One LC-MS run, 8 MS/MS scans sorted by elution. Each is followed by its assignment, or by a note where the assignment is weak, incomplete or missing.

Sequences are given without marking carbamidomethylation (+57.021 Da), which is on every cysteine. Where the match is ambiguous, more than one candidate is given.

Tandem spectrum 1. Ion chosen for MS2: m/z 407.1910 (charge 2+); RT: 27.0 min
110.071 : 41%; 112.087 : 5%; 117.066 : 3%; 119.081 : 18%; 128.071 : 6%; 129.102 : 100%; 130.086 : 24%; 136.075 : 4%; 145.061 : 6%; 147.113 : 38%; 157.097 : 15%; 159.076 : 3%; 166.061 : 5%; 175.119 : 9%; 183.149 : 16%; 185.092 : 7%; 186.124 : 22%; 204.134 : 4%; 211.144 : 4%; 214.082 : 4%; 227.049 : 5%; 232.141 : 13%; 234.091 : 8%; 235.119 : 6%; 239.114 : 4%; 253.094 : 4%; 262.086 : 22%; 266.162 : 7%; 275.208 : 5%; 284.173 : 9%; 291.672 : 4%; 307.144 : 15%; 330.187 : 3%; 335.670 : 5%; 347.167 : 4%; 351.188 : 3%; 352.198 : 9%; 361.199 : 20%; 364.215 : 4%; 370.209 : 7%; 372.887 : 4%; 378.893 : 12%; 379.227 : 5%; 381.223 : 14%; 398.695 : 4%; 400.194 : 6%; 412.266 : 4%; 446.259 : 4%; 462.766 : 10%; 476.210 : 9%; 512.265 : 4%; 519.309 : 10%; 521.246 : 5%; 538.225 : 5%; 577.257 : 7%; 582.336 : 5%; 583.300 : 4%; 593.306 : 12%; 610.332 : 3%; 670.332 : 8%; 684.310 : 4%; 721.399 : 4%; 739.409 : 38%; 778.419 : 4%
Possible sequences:
1. HDDLGEK (tentative, 50%)
Fragment ions: 129.10 [y1-H2O], 110.07 [H immonium], 147.11 [y1], 130.09 [y1-NH3], 538.23 [b5], 253.09 [b2], 446.26 [y4]

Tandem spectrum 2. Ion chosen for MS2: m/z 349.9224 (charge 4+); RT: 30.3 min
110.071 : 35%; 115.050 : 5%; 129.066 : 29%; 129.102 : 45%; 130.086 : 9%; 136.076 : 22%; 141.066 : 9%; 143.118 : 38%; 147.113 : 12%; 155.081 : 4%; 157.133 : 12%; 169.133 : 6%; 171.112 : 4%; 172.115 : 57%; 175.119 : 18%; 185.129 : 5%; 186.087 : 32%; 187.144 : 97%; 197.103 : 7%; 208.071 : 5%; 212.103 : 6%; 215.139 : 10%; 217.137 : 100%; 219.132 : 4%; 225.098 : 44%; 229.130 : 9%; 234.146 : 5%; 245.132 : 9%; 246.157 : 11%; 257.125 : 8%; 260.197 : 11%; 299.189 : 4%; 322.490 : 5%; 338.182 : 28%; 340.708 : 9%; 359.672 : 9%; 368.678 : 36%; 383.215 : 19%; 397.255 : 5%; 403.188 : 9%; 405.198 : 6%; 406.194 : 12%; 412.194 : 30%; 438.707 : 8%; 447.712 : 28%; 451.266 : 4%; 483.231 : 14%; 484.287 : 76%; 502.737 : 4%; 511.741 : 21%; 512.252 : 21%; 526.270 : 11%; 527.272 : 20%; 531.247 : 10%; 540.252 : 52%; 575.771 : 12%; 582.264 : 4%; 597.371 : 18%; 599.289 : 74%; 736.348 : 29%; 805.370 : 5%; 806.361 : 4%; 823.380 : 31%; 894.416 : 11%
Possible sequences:
1. MIAGGAASHSEHAR picked at isotope +2 (firm, 99%)
Fragment ions: 217.14 [a2], 599.29 [y5], 540.25 [y11²⁺], 225.10 [int SH], 368.68 [y6²⁺], 110.07 [H immonium], 186.09 [int AGG], 823.38 [y7], 412.19 [y7²⁺], 129.07 [int AG], 736.35 [y6], 447.71 [y8²⁺], 511.74 [y10²⁺], 512.25 [y4], 383.22 [y3], 175.12 [y1], 483.23 [y9²⁺], 157.13 [int IA-CO], 575.77 [y12²⁺], 894.42 [y8], 246.16 [y2], 531.25 [y11-H2O²⁺], 245.13 [b2], 229.13 [y2-NH3], 403.19 [y7-H2O²⁺], 359.67 [y6-H2O²⁺], 438.71 [y8-H2O²⁺], 257.13 [int AGGA], 197.10 [int SH-CO], 805.37 [y7-H2O], 185.13 [int IA], 322.49 [y9³⁺], 115.05 [int GG], 582.26 [y5-NH3], 806.36 [y7-NH3], 502.74 [y10-H2O²⁺]

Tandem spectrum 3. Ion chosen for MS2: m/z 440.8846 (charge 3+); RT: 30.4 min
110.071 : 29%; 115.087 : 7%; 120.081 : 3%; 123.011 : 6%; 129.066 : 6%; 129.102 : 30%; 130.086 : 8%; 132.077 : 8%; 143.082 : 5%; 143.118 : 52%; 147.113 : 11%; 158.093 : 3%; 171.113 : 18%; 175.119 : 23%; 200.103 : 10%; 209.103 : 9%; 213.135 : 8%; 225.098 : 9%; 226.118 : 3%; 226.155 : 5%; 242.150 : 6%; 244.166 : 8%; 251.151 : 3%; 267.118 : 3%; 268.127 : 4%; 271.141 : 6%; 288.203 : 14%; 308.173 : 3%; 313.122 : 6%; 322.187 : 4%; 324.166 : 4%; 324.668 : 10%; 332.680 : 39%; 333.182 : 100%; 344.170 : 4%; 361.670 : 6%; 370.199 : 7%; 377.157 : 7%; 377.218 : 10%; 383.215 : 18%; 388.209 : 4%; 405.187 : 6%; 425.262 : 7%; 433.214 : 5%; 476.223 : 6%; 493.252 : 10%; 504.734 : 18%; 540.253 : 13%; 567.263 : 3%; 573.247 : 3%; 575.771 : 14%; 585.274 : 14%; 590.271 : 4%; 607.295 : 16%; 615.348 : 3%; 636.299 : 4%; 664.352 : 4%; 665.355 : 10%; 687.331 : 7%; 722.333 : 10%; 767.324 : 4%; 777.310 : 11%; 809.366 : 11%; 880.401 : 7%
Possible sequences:
1. GIAAGAASHSD(me)HGR (fair, 65%)
2. GIAAGAASHSDHGR(me) (speculative, 5%)
Fragment ions (best match): 143.12 [a2], 110.07 [H immonium], 175.12 [y1], 504.73 [y10²⁺], 171.11 [b2], 575.77 [y12²⁺], 585.27 [y5], 540.25 [y11²⁺], 809.37 [y7], 722.33 [y6], 200.10 [int AAG], 880.40 [y8], 361.67 [y6²⁺], 242.15 [b3], 405.19 [y7²⁺], 271.14 [int AAGA], 476.22 [y9²⁺], 567.26 [y5-H2O], 158.09 [y1-NH3]

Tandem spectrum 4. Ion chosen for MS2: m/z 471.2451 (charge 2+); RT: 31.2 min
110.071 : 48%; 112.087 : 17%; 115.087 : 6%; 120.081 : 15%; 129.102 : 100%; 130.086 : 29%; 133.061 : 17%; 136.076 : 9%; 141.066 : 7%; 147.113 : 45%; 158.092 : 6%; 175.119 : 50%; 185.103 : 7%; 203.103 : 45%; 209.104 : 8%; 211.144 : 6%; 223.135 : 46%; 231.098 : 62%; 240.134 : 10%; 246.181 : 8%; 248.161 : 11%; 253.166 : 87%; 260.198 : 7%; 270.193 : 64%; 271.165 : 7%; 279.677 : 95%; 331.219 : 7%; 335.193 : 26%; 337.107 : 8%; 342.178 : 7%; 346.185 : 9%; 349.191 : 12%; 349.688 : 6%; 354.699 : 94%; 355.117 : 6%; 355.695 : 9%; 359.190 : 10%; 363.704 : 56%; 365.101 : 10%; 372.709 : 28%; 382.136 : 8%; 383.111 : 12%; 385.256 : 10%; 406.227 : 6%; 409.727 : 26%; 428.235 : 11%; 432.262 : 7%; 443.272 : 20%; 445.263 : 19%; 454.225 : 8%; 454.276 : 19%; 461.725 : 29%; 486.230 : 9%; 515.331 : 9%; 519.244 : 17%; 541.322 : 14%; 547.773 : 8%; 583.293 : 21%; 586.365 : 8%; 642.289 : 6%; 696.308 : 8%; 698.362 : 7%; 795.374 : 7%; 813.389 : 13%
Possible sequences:
1. KDHEWVK (fair, 80%)
Fragment ions: 129.10 [y1-H2O], 110.07 [H immonium], 147.11 [y1], 130.09 [y1-NH3], 813.39 [y6], 246.18 [y2], 696.31 [b5], 698.36 [y5], 795.37 [b6], 432.26 [y3], 349.69 [y5²⁺]

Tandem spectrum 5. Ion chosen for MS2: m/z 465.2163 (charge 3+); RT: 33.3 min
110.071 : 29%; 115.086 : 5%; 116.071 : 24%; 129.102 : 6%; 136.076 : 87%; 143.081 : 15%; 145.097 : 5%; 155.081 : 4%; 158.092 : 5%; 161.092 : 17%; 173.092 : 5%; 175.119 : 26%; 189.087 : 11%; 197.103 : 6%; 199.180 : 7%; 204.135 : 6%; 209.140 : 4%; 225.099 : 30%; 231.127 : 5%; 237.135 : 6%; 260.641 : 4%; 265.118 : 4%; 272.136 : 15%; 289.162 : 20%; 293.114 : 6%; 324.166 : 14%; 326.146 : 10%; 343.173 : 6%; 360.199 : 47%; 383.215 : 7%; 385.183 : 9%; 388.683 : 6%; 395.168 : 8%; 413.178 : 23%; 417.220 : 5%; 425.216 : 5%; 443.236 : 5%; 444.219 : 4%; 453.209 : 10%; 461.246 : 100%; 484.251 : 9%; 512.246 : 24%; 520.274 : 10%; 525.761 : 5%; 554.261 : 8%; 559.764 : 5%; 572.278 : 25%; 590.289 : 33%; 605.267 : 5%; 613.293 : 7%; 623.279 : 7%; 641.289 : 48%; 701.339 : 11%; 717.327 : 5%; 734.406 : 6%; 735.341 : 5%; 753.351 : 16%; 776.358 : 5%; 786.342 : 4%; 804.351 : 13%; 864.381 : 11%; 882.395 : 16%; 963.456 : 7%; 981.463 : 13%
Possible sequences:
1. STSHVEYETANR (firm, 99%)
Fragment ions: 461.25 [y4], 136.08 [Y immonium], 641.29 [b6], 360.20 [y3], 590.29 [y5], 225.10 [int SH], 110.07 [H immonium], 175.12 [y1], 572.28 [y5-H2O], 512.25 [b5], 413.18 [b4], 289.16 [y2], 161.09 [a2], 882.40 [y7], 753.35 [y6], 272.14 [y2-NH3], 324.17 [int SHV], 981.46 [y8], 804.35 [b7], 864.38 [y7-H2O], 189.09 [b2], 453.21 [int SHVE], 326.15 [int TSH], 385.18 [a4], 484.25 [a5], 395.17 [b4-H2O], 623.28 [b6-H2O], 963.46 [y8-H2O], 613.29 [a6], 237.14 [int HV], 343.17 [y3-NH3], 293.11 [int EY], 197.10 [int SH-CO], 735.34 [y6-H2O], 173.09 [int TA], 425.22 [int TSHV], 231.13 [y4²⁺], 559.76 [y9²⁺], 776.36 [a7], 145.10 [int TA-CO], 158.09 [y1-NH3], 443.24 [y4-H2O], 155.08 [int TA-H2O], 265.12 [int EY-CO], 444.22 [y4-NH3], 786.34 [b7-H2O], 209.14 [int HV-CO]

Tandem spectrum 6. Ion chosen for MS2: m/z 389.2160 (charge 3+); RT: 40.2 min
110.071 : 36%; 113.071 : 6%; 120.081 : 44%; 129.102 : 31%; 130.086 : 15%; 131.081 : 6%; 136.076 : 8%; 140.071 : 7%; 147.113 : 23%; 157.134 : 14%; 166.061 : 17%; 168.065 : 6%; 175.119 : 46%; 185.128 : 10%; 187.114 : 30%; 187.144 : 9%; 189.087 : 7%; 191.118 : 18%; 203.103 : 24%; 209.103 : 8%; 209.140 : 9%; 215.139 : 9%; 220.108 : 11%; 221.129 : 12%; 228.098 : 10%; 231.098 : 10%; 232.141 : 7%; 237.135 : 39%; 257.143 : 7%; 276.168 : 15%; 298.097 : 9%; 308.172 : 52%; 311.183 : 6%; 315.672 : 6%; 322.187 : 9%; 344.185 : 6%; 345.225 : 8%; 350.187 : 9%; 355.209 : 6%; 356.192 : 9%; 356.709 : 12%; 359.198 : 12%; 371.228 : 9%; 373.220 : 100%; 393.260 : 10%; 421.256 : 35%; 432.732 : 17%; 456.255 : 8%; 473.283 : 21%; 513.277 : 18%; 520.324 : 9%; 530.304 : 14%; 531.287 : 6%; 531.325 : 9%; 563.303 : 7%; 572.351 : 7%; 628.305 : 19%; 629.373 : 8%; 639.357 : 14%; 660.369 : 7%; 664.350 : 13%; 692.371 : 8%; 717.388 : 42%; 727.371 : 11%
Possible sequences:
1. VHAIVN(deam)GTPTR (firm, 98%)
Fragment ions: 373.22 [y3], 308.17 [b3], 175.12 [y1], 237.14 [b2], 110.07 [H immonium], 421.26 [b4], 187.11 [y3²⁺], 628.31 [y6-H2O], 513.28 [y5-H2O], 276.17 [y2], 157.13 [int AI-CO], 727.37 [y7-H2O], 393.26 [a4], 185.13 [int AI], 322.19 [int HAI], 520.32 [b5], 356.19 [y3-NH3], 209.14 [a2], 692.37 [b7], 456.26 [y4-H2O], 209.10 [int HA], 257.14 [y5-H2O²⁺], 531.29 [y5], 355.21 [y3-H2O]

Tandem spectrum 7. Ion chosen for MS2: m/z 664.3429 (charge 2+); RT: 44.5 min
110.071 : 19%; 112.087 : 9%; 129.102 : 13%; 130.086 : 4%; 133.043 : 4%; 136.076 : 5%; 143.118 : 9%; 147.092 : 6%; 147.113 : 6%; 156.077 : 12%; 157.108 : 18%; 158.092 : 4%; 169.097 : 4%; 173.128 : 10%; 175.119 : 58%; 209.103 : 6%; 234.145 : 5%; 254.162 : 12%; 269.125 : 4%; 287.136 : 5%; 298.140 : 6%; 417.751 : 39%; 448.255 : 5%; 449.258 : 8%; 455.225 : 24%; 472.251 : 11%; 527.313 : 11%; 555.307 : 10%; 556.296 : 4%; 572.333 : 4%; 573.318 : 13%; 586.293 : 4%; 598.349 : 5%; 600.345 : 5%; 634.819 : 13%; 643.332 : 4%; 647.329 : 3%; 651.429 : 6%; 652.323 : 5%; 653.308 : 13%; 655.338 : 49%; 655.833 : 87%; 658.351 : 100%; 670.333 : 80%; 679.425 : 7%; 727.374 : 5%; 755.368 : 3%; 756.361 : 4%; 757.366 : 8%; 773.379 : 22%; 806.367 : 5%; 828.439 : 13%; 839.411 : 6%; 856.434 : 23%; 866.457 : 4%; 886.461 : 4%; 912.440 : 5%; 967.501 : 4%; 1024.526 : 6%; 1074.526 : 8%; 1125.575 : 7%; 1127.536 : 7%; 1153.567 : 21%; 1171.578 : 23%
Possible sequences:
1. RPGMIN(deam)SVPAER (firm, 99%)
Fragment ions: 658.35 [y6], 655.83 [parent-NH3²⁺], 670.33 [b6], 175.12 [y1], 655.34 [parent-H2O²⁺], 455.23 [y4-NH3], 856.43 [b8], 1171.58 [y11], 773.38 [y7], 1153.57 [b11], 157.11 [y1-H2O], 828.44 [a8], 653.31 [b6-NH3], 254.16 [b2], 472.25 [y4], 527.31 [a5], 555.31 [b5], 112.09 [R-NH3 immonium], 1074.53 [y10], 757.37 [b7], 1125.58 [a11], 298.14 [int PAE], 1024.53 [b10], 839.41 [b8-NH3], 287.14 [y2-NH3], 652.32 [b6-H2O], 586.29 [y11²⁺], 169.10 [int PA], 158.09 [y1-NH3], 886.46 [y8], 755.37 [y7-H2O]

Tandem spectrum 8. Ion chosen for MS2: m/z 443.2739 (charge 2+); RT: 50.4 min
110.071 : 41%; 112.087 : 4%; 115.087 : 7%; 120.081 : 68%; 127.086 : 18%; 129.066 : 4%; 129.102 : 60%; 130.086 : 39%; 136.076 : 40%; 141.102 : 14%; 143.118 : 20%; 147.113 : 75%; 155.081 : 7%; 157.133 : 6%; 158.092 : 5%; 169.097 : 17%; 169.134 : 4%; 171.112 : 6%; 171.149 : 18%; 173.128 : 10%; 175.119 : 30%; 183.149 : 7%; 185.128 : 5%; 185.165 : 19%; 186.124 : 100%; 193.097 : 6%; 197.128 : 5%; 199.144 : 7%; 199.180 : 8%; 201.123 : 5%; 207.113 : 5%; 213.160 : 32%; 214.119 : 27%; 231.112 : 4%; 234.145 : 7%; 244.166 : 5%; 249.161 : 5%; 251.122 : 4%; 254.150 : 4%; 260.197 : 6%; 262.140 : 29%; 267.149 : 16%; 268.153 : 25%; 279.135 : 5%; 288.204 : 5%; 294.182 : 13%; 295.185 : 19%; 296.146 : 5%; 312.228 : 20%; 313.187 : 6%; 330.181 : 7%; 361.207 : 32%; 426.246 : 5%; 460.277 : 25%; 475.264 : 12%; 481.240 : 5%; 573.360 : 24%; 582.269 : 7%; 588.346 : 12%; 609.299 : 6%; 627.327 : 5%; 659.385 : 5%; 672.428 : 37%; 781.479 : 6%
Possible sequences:
1. NVVIVVDK (firm, 99%)
Fragment ions: 186.12 [a2], 147.11 [y1], 129.10 [y1-H2O], 130.09 [y1-NH3], 672.43 [y6], 361.21 [y3], 262.14 [y2], 214.12 [b2], 460.28 [y4], 573.36 [y5], 312.23 [int VVI], 313.19 [b3]

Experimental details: Protein digestion was performed with trypsin. MS instrument: Orbitrap Exploris 480 | fragmentation: HCD.